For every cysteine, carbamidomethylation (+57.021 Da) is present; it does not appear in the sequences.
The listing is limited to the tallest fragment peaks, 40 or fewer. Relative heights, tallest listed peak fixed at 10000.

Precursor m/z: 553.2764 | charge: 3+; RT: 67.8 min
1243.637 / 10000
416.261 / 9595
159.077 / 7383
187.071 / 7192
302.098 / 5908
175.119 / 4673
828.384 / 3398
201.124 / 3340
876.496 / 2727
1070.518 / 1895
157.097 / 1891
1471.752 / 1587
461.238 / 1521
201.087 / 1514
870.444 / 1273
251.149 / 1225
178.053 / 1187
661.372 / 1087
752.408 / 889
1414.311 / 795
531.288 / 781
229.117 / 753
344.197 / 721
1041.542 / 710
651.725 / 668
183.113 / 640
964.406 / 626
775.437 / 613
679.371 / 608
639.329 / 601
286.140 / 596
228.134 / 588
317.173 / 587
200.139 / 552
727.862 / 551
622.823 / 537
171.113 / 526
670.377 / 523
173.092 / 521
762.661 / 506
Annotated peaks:
| m/z | ion |
|---|---|
| 175.119 | y1 +R |
| 416.261 | y4 +AGI |
| 531.288 | y5 +D |
| 344.197 | y6 2+ +R |
| 1243.637 | y12 |
| 1471.752 | y14 +DI |
| 187.071 | b2 +DA |
| 302.098 | b3 +D |
| 870.444 | y8-NH3 |
| 1070.518 | y10-NH3 |
| 727.862 | y14-NH3 2+ |
| 159.077 | a2 |
| 157.097 | int. GV |
| 171.113 | int. IG |
| 173.092 | int. AE-CO |
| 201.087 | int. AE |
| 201.124 | int. DI-CO |
| 228.134 | int. GVA |
| 229.117 | int. DI |
| 286.140 | int. DIG |
Candidates:
1. DADIGVAEAERDAGIR | 0.90
Elemental formula: C67H112N22O27 | Precursor mass error: +0.4 ppm | Intensity explained: 75%

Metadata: The sample: organism: Carassius carassius. The protein sample was treated with trypsin for digestion. Data acquired on Q Exactive.